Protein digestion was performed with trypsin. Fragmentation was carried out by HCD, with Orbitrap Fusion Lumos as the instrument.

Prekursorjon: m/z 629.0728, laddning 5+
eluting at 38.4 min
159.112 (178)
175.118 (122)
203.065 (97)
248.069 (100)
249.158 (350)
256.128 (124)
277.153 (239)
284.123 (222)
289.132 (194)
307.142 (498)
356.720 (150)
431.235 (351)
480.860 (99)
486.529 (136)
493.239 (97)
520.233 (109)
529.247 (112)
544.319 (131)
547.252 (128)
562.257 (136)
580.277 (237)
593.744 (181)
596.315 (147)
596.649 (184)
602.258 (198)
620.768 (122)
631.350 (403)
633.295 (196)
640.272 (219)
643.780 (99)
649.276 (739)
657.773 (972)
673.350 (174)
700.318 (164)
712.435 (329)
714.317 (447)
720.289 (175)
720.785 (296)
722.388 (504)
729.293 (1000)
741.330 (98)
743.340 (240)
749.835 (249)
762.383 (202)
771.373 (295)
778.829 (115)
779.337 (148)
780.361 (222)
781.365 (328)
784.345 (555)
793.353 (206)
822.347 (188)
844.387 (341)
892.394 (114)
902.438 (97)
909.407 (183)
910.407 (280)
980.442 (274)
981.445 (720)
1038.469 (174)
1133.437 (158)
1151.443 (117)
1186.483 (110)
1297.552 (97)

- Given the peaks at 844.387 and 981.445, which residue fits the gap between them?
  The two peaks differ by 137.058; this matches histidine (H), residue mass 137.059.

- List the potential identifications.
    DSVC[Carbamidomethyl]KPC[Carbamidomethyl]HMAQLASVC[Carbamidomethyl]GSDGHTYSSVC[Carbamidomethyl]K (prob. 0.99)

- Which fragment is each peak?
  203.065 b2; 284.123 b3-H2O; 289.132 y2-H2O; 307.142 y2; 486.529 y13+++; 493.239 y4; 562.257 b15+++; 580.277 y5; 593.744 b10++; 620.768 y11++; 640.272 y12-H2O++; 649.276 y12++; 657.773 b11++; 714.317 b12++; 720.289 y13-H2O++; 720.785 y13-NH3++; 729.293 y13++; 741.330 b13-NH3++; 743.340 y6; 749.835 b13++; 778.829 y14++; 779.337 y14++ 13C; 784.345 b14-H2O++; 793.353 b14++; 822.347 y15++; 844.387 y7; 980.442 y26+++; 981.445 y8; 1038.469 y9; 1186.483 b10; 1297.552 y12

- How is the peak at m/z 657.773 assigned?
  That peak, m/z 657.773, is b11++: the first 11 residues (DSVCKPCHMAQ), charge 2+.